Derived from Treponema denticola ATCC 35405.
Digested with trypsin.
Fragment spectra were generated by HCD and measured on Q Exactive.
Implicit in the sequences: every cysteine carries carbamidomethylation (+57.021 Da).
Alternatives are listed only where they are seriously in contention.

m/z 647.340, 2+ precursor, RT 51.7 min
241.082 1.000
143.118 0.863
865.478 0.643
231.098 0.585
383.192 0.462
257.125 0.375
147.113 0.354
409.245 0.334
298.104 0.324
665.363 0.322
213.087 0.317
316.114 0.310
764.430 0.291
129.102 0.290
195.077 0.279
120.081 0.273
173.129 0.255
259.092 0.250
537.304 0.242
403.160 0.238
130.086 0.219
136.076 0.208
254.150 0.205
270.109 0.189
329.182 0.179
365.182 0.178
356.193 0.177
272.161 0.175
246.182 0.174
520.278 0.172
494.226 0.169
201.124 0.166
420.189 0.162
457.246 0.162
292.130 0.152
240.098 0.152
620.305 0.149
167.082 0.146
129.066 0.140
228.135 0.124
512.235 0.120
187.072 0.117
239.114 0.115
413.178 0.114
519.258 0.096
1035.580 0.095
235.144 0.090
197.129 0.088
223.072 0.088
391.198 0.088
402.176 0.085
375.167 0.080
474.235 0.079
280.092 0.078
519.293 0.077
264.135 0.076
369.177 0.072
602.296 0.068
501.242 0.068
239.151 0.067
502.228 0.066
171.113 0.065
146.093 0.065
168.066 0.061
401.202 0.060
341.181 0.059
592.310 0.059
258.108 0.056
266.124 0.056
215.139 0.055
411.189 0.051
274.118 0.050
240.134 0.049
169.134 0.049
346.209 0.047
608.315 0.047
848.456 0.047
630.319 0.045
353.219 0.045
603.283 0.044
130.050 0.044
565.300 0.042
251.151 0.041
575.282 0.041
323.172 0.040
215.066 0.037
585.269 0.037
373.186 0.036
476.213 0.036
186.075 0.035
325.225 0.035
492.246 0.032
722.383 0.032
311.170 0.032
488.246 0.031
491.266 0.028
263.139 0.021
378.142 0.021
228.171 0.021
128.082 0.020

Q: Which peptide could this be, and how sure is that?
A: EEGITVQQYVK
Match probability: 99%

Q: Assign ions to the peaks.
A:
129.102: y1-H2O
130.086: y1-NH3
136.076: imm(Y)
147.113: y1
228.171: y2-H2O
231.098: a2
241.082: b2-H2O
246.182: y2
254.150: GIT-H2O internal
259.092: b2
272.161: GIT internal
298.104: b3-H2O
311.170: TVQ-H2O internal
316.114: b3
329.182: TVQ internal
356.193: VQQ internal
391.198: QYV internal
401.202: EGIT internal
409.245: y3
411.189: b4-H2O
420.189: QQY internal
512.235: b5-H2O
519.258: VQQY internal
519.293: y4-H2O
520.278: y4-NH3
537.304: y4
665.363: y5
764.430: y6
848.456: y7-NH3
865.478: y7
1035.580: y9

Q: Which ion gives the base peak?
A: For m/z 241.082, the assignment is b2-H2O: the first 2 residues (EE), charge 1+ after loss of water.